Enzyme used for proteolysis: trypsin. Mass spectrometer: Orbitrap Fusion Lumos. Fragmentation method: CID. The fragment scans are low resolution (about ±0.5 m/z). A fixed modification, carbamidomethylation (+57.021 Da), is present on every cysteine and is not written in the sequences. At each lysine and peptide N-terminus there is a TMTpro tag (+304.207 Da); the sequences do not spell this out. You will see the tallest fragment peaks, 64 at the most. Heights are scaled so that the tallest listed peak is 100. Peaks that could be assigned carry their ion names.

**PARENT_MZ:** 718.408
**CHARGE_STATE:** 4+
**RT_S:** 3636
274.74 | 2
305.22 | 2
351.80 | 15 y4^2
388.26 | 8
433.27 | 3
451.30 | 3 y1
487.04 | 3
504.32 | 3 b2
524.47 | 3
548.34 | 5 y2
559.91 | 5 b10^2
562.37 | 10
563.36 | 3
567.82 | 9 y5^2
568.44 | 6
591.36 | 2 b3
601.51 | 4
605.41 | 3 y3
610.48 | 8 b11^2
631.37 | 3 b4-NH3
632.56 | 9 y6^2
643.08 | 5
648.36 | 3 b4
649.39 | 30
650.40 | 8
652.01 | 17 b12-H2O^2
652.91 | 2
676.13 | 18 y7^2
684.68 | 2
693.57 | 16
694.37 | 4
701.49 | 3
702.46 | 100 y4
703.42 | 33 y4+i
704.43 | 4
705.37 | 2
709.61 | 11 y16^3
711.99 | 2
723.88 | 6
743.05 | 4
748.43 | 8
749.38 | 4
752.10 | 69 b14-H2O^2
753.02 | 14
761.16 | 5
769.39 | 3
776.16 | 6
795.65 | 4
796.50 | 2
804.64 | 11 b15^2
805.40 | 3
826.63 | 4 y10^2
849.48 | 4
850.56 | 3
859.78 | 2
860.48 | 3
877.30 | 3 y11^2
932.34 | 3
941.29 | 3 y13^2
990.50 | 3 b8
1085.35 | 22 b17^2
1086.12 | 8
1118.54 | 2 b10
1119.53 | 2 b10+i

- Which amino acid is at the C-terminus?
  The residue is lysine (K).

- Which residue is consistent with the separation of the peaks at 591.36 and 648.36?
  The peaks are 57.00 apart, matching glycine (G) with residue mass 57.02.

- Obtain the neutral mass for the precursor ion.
  Computed: 2869.603 Da. Method: (m/z − 1.00728) × 4.

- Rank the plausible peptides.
  1. QASGPSSAGATTTVSEKPGPK - 99%

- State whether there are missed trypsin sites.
  Zero missed sites.